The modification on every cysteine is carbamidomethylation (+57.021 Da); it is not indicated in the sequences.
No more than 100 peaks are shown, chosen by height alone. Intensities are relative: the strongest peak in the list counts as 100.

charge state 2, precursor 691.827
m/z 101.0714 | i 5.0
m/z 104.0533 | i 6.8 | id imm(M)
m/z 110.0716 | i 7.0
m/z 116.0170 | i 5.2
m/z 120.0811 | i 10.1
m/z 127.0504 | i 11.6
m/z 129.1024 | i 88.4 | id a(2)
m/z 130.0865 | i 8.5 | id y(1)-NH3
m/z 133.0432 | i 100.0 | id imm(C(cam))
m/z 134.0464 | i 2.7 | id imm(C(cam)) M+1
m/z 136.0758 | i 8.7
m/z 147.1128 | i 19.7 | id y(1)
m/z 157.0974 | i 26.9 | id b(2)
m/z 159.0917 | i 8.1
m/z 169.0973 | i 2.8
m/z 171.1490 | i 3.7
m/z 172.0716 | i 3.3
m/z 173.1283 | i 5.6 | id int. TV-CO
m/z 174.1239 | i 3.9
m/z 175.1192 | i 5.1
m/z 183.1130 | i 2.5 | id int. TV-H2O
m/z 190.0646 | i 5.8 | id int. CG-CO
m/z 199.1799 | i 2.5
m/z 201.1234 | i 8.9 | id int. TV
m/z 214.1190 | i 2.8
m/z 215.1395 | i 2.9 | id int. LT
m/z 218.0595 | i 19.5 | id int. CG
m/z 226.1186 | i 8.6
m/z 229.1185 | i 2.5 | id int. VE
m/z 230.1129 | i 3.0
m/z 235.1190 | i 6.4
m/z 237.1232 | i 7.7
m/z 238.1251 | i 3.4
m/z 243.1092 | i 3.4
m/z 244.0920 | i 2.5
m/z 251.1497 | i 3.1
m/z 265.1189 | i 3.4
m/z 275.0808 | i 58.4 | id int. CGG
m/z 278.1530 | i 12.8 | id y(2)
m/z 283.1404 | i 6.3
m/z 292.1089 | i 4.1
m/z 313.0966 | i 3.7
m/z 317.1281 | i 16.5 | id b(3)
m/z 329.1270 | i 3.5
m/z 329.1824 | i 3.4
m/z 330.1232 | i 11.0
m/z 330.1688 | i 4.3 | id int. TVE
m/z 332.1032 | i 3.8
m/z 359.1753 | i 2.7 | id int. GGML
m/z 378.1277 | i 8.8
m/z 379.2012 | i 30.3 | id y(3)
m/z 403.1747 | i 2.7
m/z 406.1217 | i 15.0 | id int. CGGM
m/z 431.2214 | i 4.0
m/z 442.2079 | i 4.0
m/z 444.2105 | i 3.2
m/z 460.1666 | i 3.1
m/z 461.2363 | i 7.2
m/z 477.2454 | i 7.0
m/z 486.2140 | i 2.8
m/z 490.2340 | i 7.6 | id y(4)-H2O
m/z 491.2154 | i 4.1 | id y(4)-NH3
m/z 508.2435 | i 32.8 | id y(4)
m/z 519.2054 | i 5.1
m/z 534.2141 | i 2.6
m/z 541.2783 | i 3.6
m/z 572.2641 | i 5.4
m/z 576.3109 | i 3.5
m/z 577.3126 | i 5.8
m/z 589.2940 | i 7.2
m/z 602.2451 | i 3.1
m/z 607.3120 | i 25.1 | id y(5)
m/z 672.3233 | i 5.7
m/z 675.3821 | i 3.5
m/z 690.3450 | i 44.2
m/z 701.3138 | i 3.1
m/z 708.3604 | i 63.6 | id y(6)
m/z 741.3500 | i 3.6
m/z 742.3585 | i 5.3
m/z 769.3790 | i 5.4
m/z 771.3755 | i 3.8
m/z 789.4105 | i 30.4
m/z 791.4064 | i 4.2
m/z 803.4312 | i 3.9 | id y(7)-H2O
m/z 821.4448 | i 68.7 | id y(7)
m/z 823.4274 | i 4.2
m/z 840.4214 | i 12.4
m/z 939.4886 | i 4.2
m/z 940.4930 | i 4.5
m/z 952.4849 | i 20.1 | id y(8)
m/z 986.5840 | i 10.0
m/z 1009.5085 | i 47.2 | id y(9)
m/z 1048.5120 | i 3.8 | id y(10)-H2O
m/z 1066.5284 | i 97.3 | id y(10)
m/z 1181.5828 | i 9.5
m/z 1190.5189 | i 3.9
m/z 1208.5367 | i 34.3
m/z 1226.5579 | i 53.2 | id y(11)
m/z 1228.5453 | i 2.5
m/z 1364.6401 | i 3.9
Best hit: GVCGGMLTVETMK
Certainty: near certain
Modified residues: only the fixed ones; Chemical formula: C56H99N15O19S3; Bond coverage: 11 of 12; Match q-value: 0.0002; Taxon: Trypanosoma brucei; Measured neutral mass: 1381.639 Da; Residues whose order the peaks leave open: G1-V2

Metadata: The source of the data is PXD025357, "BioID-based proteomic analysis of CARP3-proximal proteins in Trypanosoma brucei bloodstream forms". Source organism: Trypanosoma brucei. Experimental condition: material: cells; time: bloodstream form. The proteins underwent trypsin digestion. Instrument for these spectra: Q Exactive. Where isotope peaks gave a fragment's charge, it was converted to its singly charged m/z.